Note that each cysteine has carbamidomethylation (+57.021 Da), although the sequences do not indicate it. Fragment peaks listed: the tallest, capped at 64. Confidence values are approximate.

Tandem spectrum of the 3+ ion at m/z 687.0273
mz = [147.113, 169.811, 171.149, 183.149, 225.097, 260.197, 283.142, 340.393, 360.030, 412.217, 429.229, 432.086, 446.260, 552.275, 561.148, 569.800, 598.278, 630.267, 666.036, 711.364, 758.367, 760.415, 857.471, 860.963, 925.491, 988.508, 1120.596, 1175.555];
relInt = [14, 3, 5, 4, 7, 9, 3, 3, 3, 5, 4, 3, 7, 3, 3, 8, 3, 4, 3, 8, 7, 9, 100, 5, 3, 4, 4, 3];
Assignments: {"147.113": "y1", "260.197": "y2", "412.217": "int PSGAV", "429.229": "y4-NH3", "446.260": "y4", "630.267": "b5", "758.367": "b6", "760.415": "y8", "857.471": "y9"}
Top candidate: M[+15.9949]RPNDKVVVM[+15.9949]PSGAVGEIK
P(correct): 90%
PTMs: oxidation on M1 and oxidation on M10; Elemental formula: C87H151N25O28S2; Error: -0.1 ppm; Explained intensity: 68%; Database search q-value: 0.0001; Protein: Elongation factor 1-alpha (ef1a, A0A060HQ54); Location: 260-278; Precursor neutral mass: 2058.060 Da

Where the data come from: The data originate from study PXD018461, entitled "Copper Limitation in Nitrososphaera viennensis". The sample analysed here came from Nitrososphaera viennensis EN76. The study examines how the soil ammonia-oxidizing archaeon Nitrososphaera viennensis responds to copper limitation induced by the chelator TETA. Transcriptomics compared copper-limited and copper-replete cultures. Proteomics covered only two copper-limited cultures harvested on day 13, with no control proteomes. Sample conditions: strain: EN76; material: cells; treatment: copper limitation (TETA chelator); time: 13 days; extract: TRIzol protein extract. Digestion was done with trypsin. Mass spectrometer used: Q Exactive Plus. These are deconvoluted peaks, so an ion of higher charge, the precursor included, can appear at its 1+ m/z.